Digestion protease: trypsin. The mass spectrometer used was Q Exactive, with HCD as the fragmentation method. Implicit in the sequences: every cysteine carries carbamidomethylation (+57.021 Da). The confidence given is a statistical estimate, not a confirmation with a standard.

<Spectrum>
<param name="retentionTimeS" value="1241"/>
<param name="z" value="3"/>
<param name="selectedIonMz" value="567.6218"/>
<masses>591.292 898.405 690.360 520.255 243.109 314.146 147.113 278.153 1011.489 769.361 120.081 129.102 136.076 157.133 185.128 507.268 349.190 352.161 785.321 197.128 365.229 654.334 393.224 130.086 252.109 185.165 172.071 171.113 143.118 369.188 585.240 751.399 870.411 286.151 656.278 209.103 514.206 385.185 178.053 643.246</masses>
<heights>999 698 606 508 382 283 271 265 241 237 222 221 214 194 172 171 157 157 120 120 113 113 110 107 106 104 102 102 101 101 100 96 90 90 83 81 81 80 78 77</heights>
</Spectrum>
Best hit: LAAHNFDEIVAGNAMK
Est. probability: 99%
Modified residues: none | Elemental formula: C74H117N21O23S | Matched intensity: 84% | Cleavages seen: 12 of 15 | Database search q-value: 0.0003 | Observed mass: 1699.844 Da | Residues whose order the peaks leave open: L1-A2, A3-H4, G12-N13
Annotation: imm. F = 120.081, y1-H2O = 129.102, y1-NH3 = 130.086, VA-CO internal = 143.118, y1 = 147.113, a2 = 157.133, VA internal = 171.113, GN internal = 172.071, b2 = 185.128, AH internal = 209.103, AGN internal = 243.109, HN internal = 252.109, y2 = 278.153, AGNA internal = 314.146, y3 = 349.190, a4 = 365.229, b7++ = 385.185, b4 = 393.224, b5 = 507.268, HNFD internal = 514.206, y5 = 520.255, y6 = 591.292, b6 = 654.334, y7 = 690.360, b7 = 769.361, a8 = 870.411, b8 = 898.405, b9 = 1011.489